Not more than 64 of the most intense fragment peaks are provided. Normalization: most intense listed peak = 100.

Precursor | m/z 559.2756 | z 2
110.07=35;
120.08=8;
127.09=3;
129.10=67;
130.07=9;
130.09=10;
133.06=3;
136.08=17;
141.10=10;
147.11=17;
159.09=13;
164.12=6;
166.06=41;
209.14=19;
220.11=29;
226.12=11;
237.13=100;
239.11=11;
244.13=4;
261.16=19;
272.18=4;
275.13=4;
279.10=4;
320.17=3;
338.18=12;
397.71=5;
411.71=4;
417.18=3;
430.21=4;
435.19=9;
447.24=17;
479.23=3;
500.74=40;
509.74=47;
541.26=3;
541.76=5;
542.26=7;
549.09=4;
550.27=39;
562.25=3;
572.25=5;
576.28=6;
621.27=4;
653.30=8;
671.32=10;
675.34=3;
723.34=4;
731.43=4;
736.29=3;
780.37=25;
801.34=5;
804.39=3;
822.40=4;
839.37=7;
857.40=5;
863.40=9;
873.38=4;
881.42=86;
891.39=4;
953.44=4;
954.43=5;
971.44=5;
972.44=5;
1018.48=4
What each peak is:
b2 237.13
y7 881.42
y1-H2O 129.10
y8^2+ 509.74
y8-H2O^2+ 500.74
parent-H2O^2+ 550.27
imm. H 110.07
y6 780.37
a2 209.14
y2 261.16
y1 147.11
y3 447.24
imm. W 159.09
b3 338.18
HT internal 239.11
y1-NH3 130.09
b6 671.32
y7-H2O 863.40
TGFE internal 435.19
imm. F 120.08
b6-H2O 653.30
b7-H2O 839.37
y4 576.28
b8 M+1 972.44
b7 857.40
b8 971.44
y3-NH3 430.21
y5 723.34
y2-NH3 244.13
y8 1018.48
b8-H2O 953.44
b3-H2O 320.17
What it could be:
1. VHTGFEWNK - 99%
Modifications: none
Molecular formula: C52H72N14O14
Error: +1.3 ppm
Share of listed intensity explained: 75%
Bonds covered: 8 of 8
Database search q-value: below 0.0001
Protein's organism: Homo sapiens
Neutral mass: 1116.537 Da

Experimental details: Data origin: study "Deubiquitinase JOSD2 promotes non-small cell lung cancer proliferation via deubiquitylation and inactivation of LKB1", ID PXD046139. This one is from Homo sapiens. Sample conditions: material: cell lysate affinity pull-down. Cleavage enzyme: trypsin. Fragment spectra were generated by HCD and measured on Q Exactive Plus.